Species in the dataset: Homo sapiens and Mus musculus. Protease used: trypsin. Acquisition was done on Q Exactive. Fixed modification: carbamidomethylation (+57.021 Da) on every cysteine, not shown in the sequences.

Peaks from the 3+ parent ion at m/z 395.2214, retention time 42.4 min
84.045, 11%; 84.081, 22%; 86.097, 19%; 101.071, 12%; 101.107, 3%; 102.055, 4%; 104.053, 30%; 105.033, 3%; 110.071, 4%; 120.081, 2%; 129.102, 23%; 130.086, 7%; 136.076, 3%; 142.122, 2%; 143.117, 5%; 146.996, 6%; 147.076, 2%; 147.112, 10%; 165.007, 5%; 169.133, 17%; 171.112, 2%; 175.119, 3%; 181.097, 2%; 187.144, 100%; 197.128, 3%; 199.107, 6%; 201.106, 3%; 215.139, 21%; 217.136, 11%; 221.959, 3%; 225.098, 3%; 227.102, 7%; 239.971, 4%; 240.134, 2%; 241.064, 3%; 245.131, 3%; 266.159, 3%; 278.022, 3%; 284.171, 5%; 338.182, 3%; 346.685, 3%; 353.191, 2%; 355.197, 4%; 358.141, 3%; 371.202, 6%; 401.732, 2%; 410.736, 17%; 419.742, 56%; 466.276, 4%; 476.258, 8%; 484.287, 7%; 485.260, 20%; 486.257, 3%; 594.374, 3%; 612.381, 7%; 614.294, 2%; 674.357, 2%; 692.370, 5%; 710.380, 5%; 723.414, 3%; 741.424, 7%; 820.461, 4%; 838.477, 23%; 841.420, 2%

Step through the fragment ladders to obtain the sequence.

In neutral form, the 3+ precursor at m/z 395.2214 has a mass of 1182.642 Da.

The y-ion series, read from the C-terminus, with a start of 19.018 (water plus a proton):
y1 147.112: +128.094 = K
y2 284.171: +137.059 = H
y3 371.202: +87.031 = S
y4 484.287: +113.085 = L/I
y5 612.381: +128.094 = K
y6 741.424: +129.043 = E
y7 838.477: +97.053 = P
How far from the last y ion to MH+? 345.17 = an unassigned stretch

Together the steps give <345.17>PEKLSHK, with each open stretch written as its mass. Each L may be isoleucine.

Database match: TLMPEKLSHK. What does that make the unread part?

TLM weighs 345.172, for the gap of 345.17.
Its calculated mass is 1182.643 Da, and the precursor gives 1182.642.

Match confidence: almost certain
Peaks accounted for:
* 84.045 = imm(E-H2O)
* 84.081 = imm(K-NH3)
* 86.097 = imm(L/I)
* 101.107 = imm(K)
* 102.055 = imm(E)
* 104.053 = imm(M)
* 110.071 = imm(H)
* 129.102 = y1-H2O
* 130.086 = y1-NH3
* 147.112 = y1
* 187.144 = a2
* 197.128 = b2-H2O
* 199.107 = int. PE-CO
* 215.139 = b2
* 217.136 = int. LM-CO
* 225.098 = int. SH
* 227.102 = int. PE
* 245.131 = int. LM
* 266.159 = y2-H2O
* 284.171 = y2
* 338.182 = int. LSH
* 353.191 = y3-H2O
* 355.197 = int. PEK
* 358.141 = int. MPE
* 371.202 = y3
* 410.736 = y7-H2O 2+
* 419.742 = y7 2+
* 466.276 = y4-H2O
* 476.258 = y8-H2O 2+
* 484.287 = y4
* 485.260 = y8 2+
* 594.374 = y5-H2O
* 612.381 = y5
* 692.370 = int. PEKLSH
* 723.414 = y6-H2O
* 741.424 = y6
* 820.461 = y7-H2O
* 838.477 = y7